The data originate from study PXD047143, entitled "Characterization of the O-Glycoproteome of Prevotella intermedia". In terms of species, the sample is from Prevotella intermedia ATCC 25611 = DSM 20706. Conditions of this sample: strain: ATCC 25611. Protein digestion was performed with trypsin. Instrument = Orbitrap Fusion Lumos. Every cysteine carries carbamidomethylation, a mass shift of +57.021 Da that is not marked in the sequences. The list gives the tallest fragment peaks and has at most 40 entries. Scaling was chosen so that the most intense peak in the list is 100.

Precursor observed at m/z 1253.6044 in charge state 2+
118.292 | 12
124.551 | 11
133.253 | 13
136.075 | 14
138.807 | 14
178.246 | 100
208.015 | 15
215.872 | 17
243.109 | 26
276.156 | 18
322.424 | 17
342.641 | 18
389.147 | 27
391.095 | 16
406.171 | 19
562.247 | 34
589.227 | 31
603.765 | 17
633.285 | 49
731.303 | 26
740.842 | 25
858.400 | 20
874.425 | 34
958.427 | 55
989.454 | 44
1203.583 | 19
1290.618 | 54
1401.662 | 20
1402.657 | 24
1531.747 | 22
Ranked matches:
1) QNYAEAANLLQSTLDQLAGNDEK (90%)
Chemical formula: C105H168N30O41; Calculated mass: 2505.1983 Da; Bond coverage: 10 of 22; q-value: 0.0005; Measured neutral mass: 2505.194 Da
Annotation:
- 136.08: Imm-Y
- 243.11: b2
- 276.16: y2
- 389.15: b3-NH3
- 406.17: b3
- 562.25: y5
- 589.23: b5-NH3
- 633.29: y6
- 731.30: b7-NH3
- 874.43: y8
- 958.43: b9-NH3
- 989.45: y9
- 1203.58: y11
- 1290.62: y12
- 1401.66: y13-NH3
- 1402.66: y13-NH3 M+1
- 1531.75: y14